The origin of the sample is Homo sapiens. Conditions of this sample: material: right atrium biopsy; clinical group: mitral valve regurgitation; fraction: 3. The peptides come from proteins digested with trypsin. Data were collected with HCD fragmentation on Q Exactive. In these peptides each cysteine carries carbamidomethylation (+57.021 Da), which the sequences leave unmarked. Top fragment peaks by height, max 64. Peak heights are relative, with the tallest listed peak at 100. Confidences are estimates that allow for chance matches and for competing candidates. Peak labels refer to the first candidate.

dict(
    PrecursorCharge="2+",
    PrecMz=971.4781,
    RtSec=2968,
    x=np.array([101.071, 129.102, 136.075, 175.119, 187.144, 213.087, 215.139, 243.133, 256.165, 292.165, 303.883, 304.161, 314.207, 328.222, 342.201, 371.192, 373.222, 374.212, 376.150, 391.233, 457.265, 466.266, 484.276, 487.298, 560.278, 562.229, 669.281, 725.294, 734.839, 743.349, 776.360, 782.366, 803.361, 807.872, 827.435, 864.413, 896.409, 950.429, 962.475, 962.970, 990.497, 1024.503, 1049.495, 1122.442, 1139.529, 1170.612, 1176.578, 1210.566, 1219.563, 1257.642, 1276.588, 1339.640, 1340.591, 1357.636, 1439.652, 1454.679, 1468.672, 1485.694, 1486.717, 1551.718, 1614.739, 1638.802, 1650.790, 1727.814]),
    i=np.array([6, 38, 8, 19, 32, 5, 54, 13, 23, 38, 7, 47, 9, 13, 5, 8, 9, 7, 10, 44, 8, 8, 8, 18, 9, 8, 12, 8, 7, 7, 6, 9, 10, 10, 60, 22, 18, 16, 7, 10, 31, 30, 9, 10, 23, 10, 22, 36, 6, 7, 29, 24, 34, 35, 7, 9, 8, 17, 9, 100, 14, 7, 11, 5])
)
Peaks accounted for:
101.07	imm(Q)
136.08	imm(Y)
175.12	y1
187.14	a2
215.14	b2
243.13	internal LE
304.16	y2
328.22	b3
371.19	internal LEQ
457.27	b4
484.28	internal LLEQ
669.28	y5
734.84	y12-NH3++
743.35	y12++
782.37	y6
807.87	y13++
864.41	y14++
896.41	y7
962.48	precursor-H2O++
962.97	precursor-NH3++
1024.50	y8
1139.53	y9
1210.57	y10
1357.64	y11
1468.67	y12-NH3
1485.69	y12
1614.74	y13
1638.80	b14
1727.81	y14
Top candidate: TLLEQFADKNLSYDER
Estimated confidence: very strong, 99%
Lower-ranked matches: n/a
Calculated mass: 1940.9480 Da; Cleavages seen: 12 of 15; Protein: Ubiquitin carboxyl-terminal hydrolase 28 (USP28, Q96RU2); Taxon: Homo sapiens; Precursor neutral mass: 1940.942 Da; Order not shown by the fragments: T1-L2, S12-D14